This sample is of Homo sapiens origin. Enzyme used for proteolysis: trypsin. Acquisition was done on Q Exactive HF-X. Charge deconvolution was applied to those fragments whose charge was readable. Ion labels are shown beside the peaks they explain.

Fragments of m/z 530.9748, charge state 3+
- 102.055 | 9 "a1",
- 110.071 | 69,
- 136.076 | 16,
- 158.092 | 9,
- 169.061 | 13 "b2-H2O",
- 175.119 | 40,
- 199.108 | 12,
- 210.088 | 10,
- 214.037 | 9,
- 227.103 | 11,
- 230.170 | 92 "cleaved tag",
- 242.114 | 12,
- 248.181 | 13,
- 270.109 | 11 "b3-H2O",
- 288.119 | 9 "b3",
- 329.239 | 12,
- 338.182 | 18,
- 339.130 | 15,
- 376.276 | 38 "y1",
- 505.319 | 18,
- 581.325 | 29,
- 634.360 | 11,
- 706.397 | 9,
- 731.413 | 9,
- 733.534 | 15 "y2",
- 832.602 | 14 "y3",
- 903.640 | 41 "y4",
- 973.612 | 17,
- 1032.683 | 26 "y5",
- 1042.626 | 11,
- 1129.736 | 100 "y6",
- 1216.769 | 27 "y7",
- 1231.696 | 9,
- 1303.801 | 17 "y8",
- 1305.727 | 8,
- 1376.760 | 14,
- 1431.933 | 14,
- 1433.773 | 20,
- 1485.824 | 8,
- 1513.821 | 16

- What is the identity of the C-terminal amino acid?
  K, that is, lysine.

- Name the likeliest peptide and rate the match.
  * (ac)-SGTSSPEAVK(tmt)K(tmt) (99%)

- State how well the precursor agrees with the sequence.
  The computed m/z is 530.9750; the error is therefore -0.3 ppm.

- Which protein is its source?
  Protein MON2 homolog (MON2, Q7Z3U7), residues 2 to 12.

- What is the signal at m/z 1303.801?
  Peak m/z 1303.801 -> y8: the last 8 residues (SSPEAVKK), charge 1+.

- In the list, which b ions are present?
  b3.